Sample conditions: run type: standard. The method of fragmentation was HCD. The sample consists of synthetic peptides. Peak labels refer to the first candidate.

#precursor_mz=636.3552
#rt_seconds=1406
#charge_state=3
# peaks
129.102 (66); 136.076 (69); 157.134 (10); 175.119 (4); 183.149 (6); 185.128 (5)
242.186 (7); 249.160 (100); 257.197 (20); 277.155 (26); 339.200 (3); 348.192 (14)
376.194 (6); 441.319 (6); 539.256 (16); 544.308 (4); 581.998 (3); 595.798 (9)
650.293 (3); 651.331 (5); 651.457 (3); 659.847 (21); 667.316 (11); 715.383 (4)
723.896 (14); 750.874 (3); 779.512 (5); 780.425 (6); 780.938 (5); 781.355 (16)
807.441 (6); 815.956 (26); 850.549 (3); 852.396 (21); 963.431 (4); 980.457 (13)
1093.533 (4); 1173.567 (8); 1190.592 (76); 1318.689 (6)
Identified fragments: 175.119 (y1), 376.194 (y3), 539.256 (y4), 667.316 (y5), 781.355 (y6), 852.396 (y7), 980.457 (y8), 1093.533 (y9), 1190.592 (y10), 595.798 (y10++), 1318.689 (y11), 659.847 (y11++), 723.896 (y12++), 815.956 (y14++), 544.308 (y14+++), 581.998 (y15+++), 277.155 (b2), 348.192 (b3), 650.293 (y5-NH3), 963.431 (y8-NH3), 1173.567 (y10-NH3), 651.331 (y11-NH3++), 715.383 (y12-NH3++), 807.441 (y14-NH3++), 249.160 (a2), 157.134 (int. IA-CO), 185.128 (int. IA), 242.186 (int. IK), 257.197 (int. KK), 339.200 (int. PIQ), 441.319 (int. AIKK), 136.076 (imm(Y))
Proposed peptides:
1. YIAIKKPIQANQYNSR (prob. 0.99)
PTMs: none; Elemental formula: C86H139N25O24; Theoretical neutral mass: 1906.0425 Da; Backbone bonds with an ion: 14 of 15; Neutral mass: 1906.044 Da